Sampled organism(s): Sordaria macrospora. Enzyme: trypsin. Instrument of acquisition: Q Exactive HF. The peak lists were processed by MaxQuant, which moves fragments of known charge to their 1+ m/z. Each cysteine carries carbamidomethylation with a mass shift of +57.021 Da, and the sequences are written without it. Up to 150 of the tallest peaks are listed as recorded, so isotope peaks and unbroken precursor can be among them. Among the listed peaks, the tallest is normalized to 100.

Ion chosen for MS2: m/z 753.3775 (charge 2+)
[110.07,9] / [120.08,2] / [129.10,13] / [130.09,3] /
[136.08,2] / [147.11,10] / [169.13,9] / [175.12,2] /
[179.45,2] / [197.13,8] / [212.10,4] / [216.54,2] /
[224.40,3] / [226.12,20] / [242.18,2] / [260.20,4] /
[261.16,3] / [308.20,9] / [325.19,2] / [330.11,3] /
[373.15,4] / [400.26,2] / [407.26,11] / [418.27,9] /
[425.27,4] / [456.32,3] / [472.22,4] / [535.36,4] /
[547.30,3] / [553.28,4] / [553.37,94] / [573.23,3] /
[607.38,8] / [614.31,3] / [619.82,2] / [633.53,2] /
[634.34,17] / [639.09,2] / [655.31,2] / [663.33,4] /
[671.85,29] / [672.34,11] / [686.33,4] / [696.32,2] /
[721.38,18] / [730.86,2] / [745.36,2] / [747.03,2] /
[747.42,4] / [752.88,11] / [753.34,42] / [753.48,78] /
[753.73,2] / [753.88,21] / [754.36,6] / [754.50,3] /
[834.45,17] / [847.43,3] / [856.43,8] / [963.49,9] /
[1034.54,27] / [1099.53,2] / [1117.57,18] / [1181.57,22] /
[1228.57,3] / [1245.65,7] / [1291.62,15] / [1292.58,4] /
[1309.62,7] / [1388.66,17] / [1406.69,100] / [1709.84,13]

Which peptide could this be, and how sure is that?
VPQM(+15.99)AESISEGTLK
Confidence: 99%

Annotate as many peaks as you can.
| m/z | ion |
|---|---|
| 129.10 | y1-H2O |
| 130.09 | y1-NH3 |
| 147.11 | y1 |
| 169.13 | a2 |
| 197.13 | b2 |
| 226.12 | int(PQ) |
| 242.18 | y2-H2O |
| 260.20 | y2 |
| 325.19 | b3 |
| 373.15 | int(PQM(+15.99)) |
| 400.26 | y4-H2O |
| 418.27 | y4 |
| 472.22 | b4 |
| 547.30 | y5 |
| 573.23 | int(PQM(+15.99)AE) |
| 634.34 | y6 |
| 655.31 | y12^2 |
| 721.38 | precursor-CH4SO^2 |
| 747.42 | y7 |
| 834.45 | y8 |
| 963.49 | y9 |
| 1034.54 | y10 |
| 1117.57 | y11-CH4SO |
| 1181.57 | y11 |
| 1228.57 | b12-H2O |
| 1291.62 | y12-H2O |
| 1292.58 | y12-NH3 |
| 1309.62 | y12 |
| 1388.66 | y13-H2O |
| 1406.69 | y13 |

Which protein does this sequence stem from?
dihydrolipoyllysine-residue succinyltransferase (SMACR_08326, A0A8S8ZL88), residues 45 to 58.